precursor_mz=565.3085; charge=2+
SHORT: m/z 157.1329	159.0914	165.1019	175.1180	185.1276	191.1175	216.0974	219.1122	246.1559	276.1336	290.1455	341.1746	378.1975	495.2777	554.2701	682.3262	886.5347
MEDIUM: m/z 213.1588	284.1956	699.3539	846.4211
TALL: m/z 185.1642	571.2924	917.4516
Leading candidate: IVAFQPNNAR, probability 99%
Calculated mass: 1128.6040 Da
Precursor mass error: -1.4 ppm
Backbone bonds with an ion: 6 of 9
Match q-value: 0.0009
Measured neutral mass: 1128.602 Da
Residues whose order the peaks leave open: I1-V2, P6-N8
Fragment assignments: 175.1180 -> y1 | 246.1559 -> y2 | 571.2924 -> y5 | 699.3539 -> y6 | 846.4211 -> y7 | 917.4516 -> y8 | 213.1588 -> b2 | 284.1956 -> b3 | 554.2701 -> y5-NH3 | 682.3262 -> y6-NH3 | 185.1642 -> a2 | 191.1175 -> int AF-CO | 219.1122 -> int AF | 276.1336 -> int FQ

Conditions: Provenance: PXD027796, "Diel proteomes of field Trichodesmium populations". Experimental condition: organism: Trichodesmium; material: colonies of mixed morphology; setting: open ocean surface, subtropical Atlantic; extract: SDS protein extract, tryptic digest. The protease here was trypsin. The mass spectrometer used for acquisition was Q Exactive HF.